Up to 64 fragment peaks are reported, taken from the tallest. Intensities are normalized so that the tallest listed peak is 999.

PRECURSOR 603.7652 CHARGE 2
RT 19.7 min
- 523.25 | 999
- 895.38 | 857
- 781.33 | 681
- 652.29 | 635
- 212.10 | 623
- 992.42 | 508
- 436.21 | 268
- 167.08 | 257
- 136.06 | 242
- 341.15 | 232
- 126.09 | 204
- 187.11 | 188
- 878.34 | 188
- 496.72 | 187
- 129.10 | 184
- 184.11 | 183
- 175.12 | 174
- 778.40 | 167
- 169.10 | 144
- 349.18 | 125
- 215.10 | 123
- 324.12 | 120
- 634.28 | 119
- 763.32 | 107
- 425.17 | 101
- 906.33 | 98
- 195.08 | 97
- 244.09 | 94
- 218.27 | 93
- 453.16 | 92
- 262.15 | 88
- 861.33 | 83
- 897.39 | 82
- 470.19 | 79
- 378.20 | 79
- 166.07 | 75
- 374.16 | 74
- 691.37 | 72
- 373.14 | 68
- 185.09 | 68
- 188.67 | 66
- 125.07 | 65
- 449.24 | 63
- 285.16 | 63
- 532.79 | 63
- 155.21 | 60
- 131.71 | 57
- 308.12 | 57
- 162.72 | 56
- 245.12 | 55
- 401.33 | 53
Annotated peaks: 175.12 = y1 +R, 262.15 = y2 +S, 349.18 = y3 +S, 436.21 = y4 +S, 523.25 = y5 +S, 652.29 = y6 +E, 781.33 = y7 +E, 895.38 = y8 +N, 992.42 = y9 +P, 496.72 = y9^2+, 215.10 = b2 +VD, 245.12 = y2-NH3, 634.28 = y6-H2O, 763.32 = y7-H2O, 878.34 = y8-NH3, 187.11 = a2, 184.11 = int PN-CO, 212.10 = int PN, 244.09 = int NE, 341.15 = int PNE, 373.14 = int NEE, 470.19 = int PNEE
Call: VDPNEESSSSR
P(correct): 99%
Modified residues: none | Molecular formula: C46H75N15O23 | Calculated mass: 1205.5160 Da | Mass error: -0.1 ppm | Matched intensity: 69% | Bond coverage: 9 of 10 | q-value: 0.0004 | Observed mass: 1205.516 Da

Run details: The protease here was trypsin. What were the spectra measured on? Q Exactive HF.